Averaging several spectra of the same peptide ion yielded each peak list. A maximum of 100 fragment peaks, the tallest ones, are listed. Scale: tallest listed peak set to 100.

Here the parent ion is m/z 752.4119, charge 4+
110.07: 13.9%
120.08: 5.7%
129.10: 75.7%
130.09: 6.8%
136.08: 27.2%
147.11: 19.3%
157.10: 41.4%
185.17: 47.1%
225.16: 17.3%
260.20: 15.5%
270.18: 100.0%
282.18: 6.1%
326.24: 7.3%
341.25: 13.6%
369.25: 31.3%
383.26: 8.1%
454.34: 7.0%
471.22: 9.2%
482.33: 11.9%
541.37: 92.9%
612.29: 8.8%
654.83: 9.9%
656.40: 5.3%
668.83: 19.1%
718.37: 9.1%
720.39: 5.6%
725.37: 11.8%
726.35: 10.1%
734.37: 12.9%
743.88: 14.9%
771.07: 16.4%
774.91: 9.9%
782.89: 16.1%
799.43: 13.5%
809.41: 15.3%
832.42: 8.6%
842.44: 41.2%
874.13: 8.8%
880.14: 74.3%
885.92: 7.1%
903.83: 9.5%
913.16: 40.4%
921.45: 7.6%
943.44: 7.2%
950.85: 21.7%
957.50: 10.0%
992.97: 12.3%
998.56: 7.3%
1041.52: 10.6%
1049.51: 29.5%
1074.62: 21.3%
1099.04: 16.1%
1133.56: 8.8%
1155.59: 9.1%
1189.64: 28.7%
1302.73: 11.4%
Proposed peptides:
1. GVLVLVDGVRQGTDTGHLN(deam)GTFLDPALIK | 99%
Bonds covered: 14 of 28; Residues the ladder does not order: G1-V2, G8-D14, T15-H17, G20-L23, P25-L27
Fragment matches: immonium H at 110.07, immonium F at 120.08, a2 at 129.10, y1-NH3 at 130.09, y1 at 147.11, b2 at 157.10, y2 at 260.20, b3 at 270.18, PAL internal at 282.18, LVL internal at 326.24, a4 at 341.25, b4 at 369.25, a5 at 454.34, b5 at 482.33, y5 at 541.37, y6 at 656.40, y22^3 at 771.07, y15^2 at 799.43, y23^3 at 809.41, y24^3 at 842.44, y25^3 at 880.14, y26^3 at 913.16, y27^3 at 950.85, y10 at 1074.62, y11 at 1189.64, y12 at 1302.73

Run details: Sample from Escherichia coli. Fragmentation = HCD.